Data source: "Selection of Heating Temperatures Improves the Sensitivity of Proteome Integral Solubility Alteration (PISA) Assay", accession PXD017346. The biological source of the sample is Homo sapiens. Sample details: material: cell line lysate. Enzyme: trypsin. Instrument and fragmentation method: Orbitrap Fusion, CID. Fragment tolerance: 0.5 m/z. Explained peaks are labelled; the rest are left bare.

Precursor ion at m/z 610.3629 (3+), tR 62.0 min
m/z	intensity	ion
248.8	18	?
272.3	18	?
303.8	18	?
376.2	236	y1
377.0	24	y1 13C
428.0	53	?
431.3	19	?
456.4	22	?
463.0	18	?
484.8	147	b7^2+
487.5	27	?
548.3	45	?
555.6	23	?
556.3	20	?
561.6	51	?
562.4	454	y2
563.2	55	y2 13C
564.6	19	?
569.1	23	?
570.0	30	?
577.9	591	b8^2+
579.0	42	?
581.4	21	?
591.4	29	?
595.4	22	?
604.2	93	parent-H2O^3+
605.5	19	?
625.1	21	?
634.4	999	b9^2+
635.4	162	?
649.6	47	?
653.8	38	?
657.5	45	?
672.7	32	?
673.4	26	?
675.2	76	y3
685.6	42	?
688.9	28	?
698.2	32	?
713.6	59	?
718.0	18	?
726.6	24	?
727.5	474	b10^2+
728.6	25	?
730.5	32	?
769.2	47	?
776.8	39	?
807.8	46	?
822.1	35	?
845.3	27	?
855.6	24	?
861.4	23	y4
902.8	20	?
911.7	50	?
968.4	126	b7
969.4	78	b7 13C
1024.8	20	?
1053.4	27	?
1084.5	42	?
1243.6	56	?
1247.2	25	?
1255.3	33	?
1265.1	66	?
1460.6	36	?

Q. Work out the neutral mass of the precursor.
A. Taking the proton mass 1.00728 off the m/z and then multiplying by 3 gives 1828.067 Da.

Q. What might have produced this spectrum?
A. (+229.16)-TPDQAILWLWK(+229.16)
P(correct): 98%

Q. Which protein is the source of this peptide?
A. Sulfhydryl oxidase 2 (QSOX2, Q6ZRP7), residues 496 to 506.